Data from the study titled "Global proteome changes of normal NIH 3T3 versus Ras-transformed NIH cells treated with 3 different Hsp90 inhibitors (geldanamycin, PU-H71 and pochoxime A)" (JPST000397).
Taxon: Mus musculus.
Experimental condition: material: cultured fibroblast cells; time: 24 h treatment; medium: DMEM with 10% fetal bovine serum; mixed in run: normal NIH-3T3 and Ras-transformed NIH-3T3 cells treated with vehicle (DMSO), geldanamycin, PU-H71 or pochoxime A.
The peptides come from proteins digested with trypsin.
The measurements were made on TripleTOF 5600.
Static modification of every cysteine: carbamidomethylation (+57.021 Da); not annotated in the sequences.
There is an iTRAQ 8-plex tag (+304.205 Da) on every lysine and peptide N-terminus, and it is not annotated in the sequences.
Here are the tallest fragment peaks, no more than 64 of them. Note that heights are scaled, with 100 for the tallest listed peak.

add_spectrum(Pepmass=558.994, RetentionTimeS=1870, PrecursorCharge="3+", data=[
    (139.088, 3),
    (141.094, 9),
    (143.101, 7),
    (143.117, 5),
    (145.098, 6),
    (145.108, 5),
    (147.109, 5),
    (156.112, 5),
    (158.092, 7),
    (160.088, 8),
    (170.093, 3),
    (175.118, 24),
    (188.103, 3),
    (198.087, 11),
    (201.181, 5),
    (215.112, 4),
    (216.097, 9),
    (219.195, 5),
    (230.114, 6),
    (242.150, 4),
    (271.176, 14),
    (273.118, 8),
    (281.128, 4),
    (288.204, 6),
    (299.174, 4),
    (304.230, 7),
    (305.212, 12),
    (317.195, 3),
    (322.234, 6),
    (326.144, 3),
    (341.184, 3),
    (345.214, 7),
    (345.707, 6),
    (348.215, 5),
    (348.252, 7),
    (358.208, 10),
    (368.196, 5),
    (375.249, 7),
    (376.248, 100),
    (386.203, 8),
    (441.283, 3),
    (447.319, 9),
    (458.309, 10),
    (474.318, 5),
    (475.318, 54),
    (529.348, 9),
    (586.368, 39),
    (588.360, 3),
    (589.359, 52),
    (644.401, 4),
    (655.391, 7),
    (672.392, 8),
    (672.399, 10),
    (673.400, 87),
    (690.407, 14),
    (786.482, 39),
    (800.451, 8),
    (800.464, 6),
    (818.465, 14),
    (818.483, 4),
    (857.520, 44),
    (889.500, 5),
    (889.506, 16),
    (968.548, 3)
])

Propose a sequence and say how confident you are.
- AVNTQALSGAGILR	99%

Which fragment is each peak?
{"y1-NH3": 158.09, "y1": 175.12, "int. NT-CO": 188.10, "int. NT-H2O": 198.09, "int. NT": 216.10, "int. TQ": 230.11, "int. AGI": 242.15, "y2-NH3": 271.18, "int. SGAG": 273.12, "y2": 288.20, "intact tag": 305.21, "a1": 348.25, "b1": 376.25, "y4-NH3": 441.28, "a2": 447.32, "y4": 458.31, "b2": 475.32, "y5": 529.35, "y6": 586.37, "b3": 589.36, "y7-H2O": 655.39, "b4-H2O": 672.40, "y7": 673.40, "b4": 690.41, "y8": 786.48, "b5-H2O": 800.45, "b5": 818.47, "y9": 857.52, "b6": 889.51, "y10-NH3": 968.55}

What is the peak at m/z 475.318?
The peak at m/z 475.318 is the ion b2, which here means the first 2 residues (AV), charge 1+.

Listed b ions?
b1, b2, b3, b4, b5 and b6.